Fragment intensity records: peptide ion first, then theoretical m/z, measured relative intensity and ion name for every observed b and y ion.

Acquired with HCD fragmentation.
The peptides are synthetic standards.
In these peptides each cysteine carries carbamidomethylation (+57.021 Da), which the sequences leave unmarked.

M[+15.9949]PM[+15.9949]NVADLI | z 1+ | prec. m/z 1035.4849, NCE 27
245.095 16 b2
392.131 17 b3
506.174 32 b4
605.242 100 b5
676.279 43 b6
791.306 47 b7
888.450 13 y8
904.390 42 b8

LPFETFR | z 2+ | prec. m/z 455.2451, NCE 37
175.119 15 y1
211.144 4 b2
322.187 4 y2
398.703 13 y6^2
423.235 23 y3
552.278 50 y4
699.346 100 y5
796.399 25 y6

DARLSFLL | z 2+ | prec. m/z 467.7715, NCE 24
132.102 63 y1
245.186 20 y2
343.172 2 b3
345.682 6 b6^2
392.254 1 y3
402.224 16 b7^2
456.257 2 b4
543.289 7 b5
690.357 90 b6
748.472 1 y6
803.441 100 b7

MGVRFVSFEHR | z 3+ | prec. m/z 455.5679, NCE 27
156.593 2 y2^2
175.119 7 y1
189.069 2 b2
294.648 5 y4^2
312.178 16 y2
338.164 7 y5^2
389.207 2 b7^2
441.220 13 y3
444.239 1 b4
539.283 4 y8^2
588.289 11 y4
588.817 9 y9^2
591.307 5 b5
595.792 1 b10^2
617.328 100 y10^2
675.321 19 y5
690.376 5 b6
777.408 6 b7
921.458 1 y7
924.476 2 b8
1053.519 2 b9

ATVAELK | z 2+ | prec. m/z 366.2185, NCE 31
147.113 61 y1
173.092 43 b2
260.197 98 y2
272.160 10 b3
389.239 26 y3
460.277 100 y4
559.345 51 y5
660.393 12 y6

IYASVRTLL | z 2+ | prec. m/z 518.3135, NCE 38
132.102 10 y1
245.186 2 y2
277.155 15 b2
502.335 5 y4
601.403 6 y5
688.435 30 y6
759.472 100 y7
791.441 3 b7
904.525 3 b8
922.536 42 y8